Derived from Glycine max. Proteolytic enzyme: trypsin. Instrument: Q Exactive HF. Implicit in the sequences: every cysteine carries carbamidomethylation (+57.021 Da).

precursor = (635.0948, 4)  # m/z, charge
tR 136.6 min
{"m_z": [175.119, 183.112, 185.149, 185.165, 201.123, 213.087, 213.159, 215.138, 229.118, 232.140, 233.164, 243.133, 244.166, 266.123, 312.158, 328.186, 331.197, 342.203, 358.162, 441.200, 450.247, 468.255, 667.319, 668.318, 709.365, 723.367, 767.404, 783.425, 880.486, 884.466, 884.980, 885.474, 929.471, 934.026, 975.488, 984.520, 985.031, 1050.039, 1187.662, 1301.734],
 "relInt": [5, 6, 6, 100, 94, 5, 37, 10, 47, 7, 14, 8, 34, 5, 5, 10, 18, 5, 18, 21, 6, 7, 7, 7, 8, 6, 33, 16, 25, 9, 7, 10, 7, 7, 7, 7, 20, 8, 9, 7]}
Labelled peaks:
* 244.166 = y2 +PK
* 331.197 = y3 +S
* 468.255 = y4 +H
* 767.404 = y7 +GLE
* 880.486 = y8 +L
* 1187.662 = y11 +GHL
* 783.425 = y14++ +HQI
* 884.466 = y16++ +AM
* 984.520 = y18++ +TV
* 213.159 = b2 +VL
* 328.186 = b3 +D
* 450.247 = y4-H2O
* 185.165 = a2
* 183.112 = TV-H2O internal
* 201.123 = TV internal
* 215.138 = LE-CO internal
* 229.118 = LD internal
* 243.133 = LE internal
* 266.123 = HQ internal
* 342.203 = LDL internal
* 358.162 = DLE internal
Rank 1: VLDLETVAMHQIGHLLGLEHSPK (very strong, 99%)
Elemental formula: C113H185N31O33S; Precursor error: +1.1 ppm; Cleavages seen: 11 of 22; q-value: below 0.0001; Source protein: Matrix metalloproteinase (SLTI114, I1JBW7); Protein's organism: Glycine max; Neutral mass: 2536.350 Da